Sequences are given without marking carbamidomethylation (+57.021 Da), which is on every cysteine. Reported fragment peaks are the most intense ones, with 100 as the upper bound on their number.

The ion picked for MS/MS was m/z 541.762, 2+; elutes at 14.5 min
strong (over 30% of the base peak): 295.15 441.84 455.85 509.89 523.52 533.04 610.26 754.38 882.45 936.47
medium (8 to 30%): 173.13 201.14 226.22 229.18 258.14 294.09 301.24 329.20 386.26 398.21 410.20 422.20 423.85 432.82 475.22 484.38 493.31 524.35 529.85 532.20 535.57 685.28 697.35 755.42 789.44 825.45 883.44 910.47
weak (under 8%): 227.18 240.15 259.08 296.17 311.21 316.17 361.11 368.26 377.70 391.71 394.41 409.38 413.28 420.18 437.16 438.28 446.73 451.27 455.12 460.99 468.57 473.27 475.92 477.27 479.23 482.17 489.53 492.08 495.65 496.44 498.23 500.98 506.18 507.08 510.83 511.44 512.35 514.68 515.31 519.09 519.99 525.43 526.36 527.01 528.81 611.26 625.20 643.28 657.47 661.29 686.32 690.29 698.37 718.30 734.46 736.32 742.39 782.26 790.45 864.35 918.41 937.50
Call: SLGAGSSTKM[Oxidation]Q (confident, 99%)
Modifications: oxidation on M10
Molecular formula: C42H75N13O18S
Monoisotopic mass: 1081.5074 Da
Share of listed intensity explained: 49%
Backbone bonds with an ion: 8 of 10
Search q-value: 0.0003
Protein match: Plasma serine protease inhibitor (SERPINA5, P05154)
Organism: Homo sapiens
Residues whose order the peaks leave open: S1-L2, S7-T8
Fragment annotation: 533.04 prec-H2O++ | 441.84 y9++ | 754.38 y7 | 882.45 y9 | 936.47 b10 | 610.26 y5 | 789.44 b9 | 697.35 y6 | 294.09 y2 | 258.14 b3 | 173.13 a2 | 329.20 b4 | 883.44 y9 isotope | 422.20 y3 | 755.42 y7 isotope | 201.14 b2 | 825.45 y8 | 301.24 a4 | 386.26 b5 | 368.26 b5-H2O | 937.50 b10 isotope | 698.37 y6 isotope | 473.27 b6 | 643.28 b8-H2O | 661.29 b8 | 311.21 b4-H2O | 736.32 y7-H2O | 790.45 b9 isotope | 918.41 b10-H2O | 611.26 y5 isotope | 240.15 b3-H2O

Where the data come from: The specimen is from Homo sapiens. Proteolysis: chymotrypsin. The fragmentation method was CID. Fragment tolerance: 0.5 m/z.